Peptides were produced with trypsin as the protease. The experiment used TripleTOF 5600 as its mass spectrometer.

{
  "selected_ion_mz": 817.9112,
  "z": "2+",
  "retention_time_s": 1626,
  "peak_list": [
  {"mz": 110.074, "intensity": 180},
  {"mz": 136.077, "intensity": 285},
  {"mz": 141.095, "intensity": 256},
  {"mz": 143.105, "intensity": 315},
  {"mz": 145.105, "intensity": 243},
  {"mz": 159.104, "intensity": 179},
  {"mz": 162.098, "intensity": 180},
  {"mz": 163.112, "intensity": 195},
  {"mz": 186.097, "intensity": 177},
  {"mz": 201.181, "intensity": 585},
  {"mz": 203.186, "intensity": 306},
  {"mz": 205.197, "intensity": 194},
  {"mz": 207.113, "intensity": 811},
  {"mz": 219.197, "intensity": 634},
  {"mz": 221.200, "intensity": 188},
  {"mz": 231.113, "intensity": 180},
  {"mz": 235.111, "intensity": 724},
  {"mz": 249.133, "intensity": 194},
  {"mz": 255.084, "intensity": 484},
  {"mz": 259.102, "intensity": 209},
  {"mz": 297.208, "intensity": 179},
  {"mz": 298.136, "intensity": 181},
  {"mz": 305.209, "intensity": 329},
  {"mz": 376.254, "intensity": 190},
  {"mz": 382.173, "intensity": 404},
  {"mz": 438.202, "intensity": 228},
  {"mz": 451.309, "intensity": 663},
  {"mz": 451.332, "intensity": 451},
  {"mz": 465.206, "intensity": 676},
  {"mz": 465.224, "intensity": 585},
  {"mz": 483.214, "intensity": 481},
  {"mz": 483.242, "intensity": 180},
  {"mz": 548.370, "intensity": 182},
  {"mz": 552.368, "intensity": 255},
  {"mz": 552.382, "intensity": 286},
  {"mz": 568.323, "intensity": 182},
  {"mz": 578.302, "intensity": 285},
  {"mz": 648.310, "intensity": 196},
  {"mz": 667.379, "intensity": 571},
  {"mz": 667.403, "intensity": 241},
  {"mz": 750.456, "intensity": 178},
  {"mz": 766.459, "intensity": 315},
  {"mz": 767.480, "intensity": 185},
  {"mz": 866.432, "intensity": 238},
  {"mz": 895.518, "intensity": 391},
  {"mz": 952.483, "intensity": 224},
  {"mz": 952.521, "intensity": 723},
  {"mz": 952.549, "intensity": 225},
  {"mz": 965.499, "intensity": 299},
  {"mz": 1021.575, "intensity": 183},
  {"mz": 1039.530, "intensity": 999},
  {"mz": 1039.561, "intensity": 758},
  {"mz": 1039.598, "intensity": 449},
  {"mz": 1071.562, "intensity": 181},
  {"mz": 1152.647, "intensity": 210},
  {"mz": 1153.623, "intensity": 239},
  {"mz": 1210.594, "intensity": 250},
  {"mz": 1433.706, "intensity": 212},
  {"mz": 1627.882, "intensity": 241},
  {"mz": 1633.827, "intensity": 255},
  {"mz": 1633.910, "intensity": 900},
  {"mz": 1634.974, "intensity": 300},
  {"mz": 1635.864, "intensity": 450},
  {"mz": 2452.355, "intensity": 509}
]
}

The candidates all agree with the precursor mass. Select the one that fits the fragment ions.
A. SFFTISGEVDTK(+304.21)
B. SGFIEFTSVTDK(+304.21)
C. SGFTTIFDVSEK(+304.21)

The answer is A. In terms of matched b and y ions, the counts are 11 for A, 3 for B and 3 for C.

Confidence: firm, 99%
Annotation: 207.113 a2; 235.111 b2; 305.209 intact tag; 382.173 b3; 451.309 y1; 465.206 b4-H2O; 483.214 b4; 552.368 y2; 568.323 y8-NH3++; 578.302 b5-H2O; 667.403 y3; 766.459 y4; 895.518 y5; 952.521 y6; 1021.575 y7-H2O; 1039.561 y7; 1152.647 y8